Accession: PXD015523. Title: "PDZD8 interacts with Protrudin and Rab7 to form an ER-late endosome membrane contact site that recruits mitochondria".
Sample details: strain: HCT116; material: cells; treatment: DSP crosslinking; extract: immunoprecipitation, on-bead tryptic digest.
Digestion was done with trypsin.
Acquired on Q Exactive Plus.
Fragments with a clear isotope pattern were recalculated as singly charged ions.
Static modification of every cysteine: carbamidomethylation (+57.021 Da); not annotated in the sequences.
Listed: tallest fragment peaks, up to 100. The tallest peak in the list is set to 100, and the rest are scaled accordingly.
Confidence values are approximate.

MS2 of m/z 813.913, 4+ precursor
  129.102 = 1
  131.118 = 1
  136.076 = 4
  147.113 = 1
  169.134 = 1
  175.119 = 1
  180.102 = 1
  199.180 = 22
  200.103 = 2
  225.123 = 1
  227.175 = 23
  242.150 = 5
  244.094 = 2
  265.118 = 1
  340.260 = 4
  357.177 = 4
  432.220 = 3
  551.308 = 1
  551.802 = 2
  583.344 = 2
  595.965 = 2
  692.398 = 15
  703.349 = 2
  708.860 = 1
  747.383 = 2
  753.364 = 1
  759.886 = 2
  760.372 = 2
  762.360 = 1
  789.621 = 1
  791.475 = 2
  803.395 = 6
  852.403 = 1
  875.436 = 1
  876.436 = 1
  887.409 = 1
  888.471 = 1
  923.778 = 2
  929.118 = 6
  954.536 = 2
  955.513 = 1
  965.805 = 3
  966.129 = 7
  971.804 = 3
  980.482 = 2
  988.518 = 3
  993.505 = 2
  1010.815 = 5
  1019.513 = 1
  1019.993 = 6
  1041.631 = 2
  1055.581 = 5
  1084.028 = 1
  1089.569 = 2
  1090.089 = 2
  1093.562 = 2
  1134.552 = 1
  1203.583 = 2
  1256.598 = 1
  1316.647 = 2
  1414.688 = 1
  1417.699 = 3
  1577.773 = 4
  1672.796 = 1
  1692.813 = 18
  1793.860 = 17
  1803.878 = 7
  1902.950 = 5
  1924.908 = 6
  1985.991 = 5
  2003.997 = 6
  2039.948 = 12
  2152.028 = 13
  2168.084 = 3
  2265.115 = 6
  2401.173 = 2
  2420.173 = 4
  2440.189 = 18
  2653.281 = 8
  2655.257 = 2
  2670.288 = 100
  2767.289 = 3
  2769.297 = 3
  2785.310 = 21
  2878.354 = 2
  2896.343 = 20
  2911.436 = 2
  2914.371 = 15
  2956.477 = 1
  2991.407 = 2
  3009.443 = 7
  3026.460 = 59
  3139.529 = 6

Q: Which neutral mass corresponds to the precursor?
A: 3251.623 Da = 4 × (m/z − 1.00728).

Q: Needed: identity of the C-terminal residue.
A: R, arginine.

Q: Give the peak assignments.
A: y1 +R at 175.119, y4 +AGE at 432.220, y6 +RD at 703.349, y11 at 1203.583, y12 +L at 1316.647, y13 +T at 1417.699, y14^2 +T at 759.886, y15^2 +S at 803.395, y16 +S at 1692.813, y17 +T at 1793.860, y18 +M at 1924.908, y20 +IN at 2152.028, y21 +L at 2265.115, y25 at 2670.288, y26 +D at 2785.310, y26^3 at 929.118, y27^3 +Q at 971.804, y28 +L at 3026.460, y29 +L at 3139.529, b2 +LL at 227.175, b3 +L at 340.260, b5 +QD at 583.344, b9 at 988.518, b10^2 +L at 551.308, y5-H2O^2 at 265.118, y25-NH3 at 2653.281, y26-H2O at 2767.289, y27-NH3 at 2896.343, y28-NH3 at 3009.443, a2 at 199.180, int LQ at 242.150, int QD at 244.094, int LQD at 357.177

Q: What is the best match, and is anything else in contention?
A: LLLQDPGNHLINMTSSTTLNLSADRDAGER [99%]